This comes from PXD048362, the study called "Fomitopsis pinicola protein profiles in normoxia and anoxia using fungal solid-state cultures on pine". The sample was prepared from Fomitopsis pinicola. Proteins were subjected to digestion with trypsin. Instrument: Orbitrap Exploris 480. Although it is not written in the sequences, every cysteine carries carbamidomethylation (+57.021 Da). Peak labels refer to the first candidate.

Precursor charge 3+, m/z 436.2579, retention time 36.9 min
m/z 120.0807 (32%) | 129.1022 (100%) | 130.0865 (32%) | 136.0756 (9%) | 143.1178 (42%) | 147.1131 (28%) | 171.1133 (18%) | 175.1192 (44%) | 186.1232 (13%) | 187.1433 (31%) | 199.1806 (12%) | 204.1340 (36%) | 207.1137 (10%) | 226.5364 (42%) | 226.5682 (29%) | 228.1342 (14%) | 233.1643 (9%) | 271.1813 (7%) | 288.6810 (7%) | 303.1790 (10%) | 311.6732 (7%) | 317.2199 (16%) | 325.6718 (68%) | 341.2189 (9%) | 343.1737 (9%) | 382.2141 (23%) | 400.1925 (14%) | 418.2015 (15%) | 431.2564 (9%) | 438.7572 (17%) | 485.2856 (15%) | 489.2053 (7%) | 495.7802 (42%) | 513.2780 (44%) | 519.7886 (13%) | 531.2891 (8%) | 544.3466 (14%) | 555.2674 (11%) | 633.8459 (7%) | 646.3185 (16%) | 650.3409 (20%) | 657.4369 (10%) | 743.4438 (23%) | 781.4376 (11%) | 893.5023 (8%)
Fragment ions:
* 129.1022 = y1-H2O
* 130.0865 = y1-NH3
* 147.1131 = y1
* 186.1232 = y2-H2O
* 204.1340 = y2
* 317.2199 = y3
* 325.6718 = b6^2
* 341.2189 = int ILN
* 343.1737 = b3
* 382.2141 = b7^2
* 400.1925 = b4
* 431.2564 = y4
* 438.7572 = b8^2
* 485.2856 = a5
* 495.7802 = b9^2
* 513.2780 = b5
* 544.3466 = y5
* 650.3409 = b6
* 657.4369 = y6
ID: RADGIHILNIGK
Probability correct: 75%
Could also be: RADGIHIINIGK 25%